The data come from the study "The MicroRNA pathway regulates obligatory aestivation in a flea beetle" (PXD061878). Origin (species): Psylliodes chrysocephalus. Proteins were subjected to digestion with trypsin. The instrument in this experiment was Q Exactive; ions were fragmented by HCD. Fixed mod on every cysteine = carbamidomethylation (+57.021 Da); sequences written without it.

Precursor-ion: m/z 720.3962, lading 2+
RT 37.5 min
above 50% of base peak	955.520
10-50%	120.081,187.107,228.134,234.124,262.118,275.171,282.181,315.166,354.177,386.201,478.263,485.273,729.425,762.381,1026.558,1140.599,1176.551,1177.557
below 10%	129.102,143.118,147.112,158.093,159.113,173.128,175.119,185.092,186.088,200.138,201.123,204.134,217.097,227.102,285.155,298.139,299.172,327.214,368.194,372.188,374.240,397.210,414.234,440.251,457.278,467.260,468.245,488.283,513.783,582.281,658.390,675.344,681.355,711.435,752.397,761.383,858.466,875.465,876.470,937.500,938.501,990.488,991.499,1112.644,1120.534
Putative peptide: VSINAPEAGLNVAGK
Probability correct: 99%
PTMs: none | Theoretical neutral mass: 1438.7780 Da | Precursor mass error: -0.1 ppm | Explained intensity: 63% | Cleavages seen: 12 of 14 | Source protein: DZF domain-containing protein (PSYICH_LOCUS7988, A0A9P0CZX7) | Precursor neutral mass: 1438.778 Da | Residues whose order the peaks leave open: V1-S2, G9-L10
Fragment ions: 129.102 [y1-H2O], 147.112 [y1], 158.093 [internal-NA-CO], 159.113 [a2], 173.128 [internal-SI-CO], 186.088 [internal-NA], 187.107 [b2], 200.138 [internal-IN-CO], 201.123 [internal-SI], 204.134 [y2], 227.102 [internal-PE], 228.134 [internal-IN], 275.171 [y3], 282.181 [b3-H2O], 285.155 [internal-GLN], 298.139 [internal-APE], 299.172 [internal-INA], 315.166 [internal-SIN], 374.240 [y4], 386.201 [internal-SINA], 397.210 [b4-NH3], 414.234 [b4], 457.278 [a5], 467.260 [b5-H2O], 468.245 [b5-NH3], 478.263 [y10^2], 485.273 [b5], 488.283 [y5], 513.783 [y11^2], 658.390 [y7], 729.425 [y8], 858.466 [y9], 938.501 [y10-NH3], 955.520 [y10], 1026.558 [y11], 1140.599 [y12]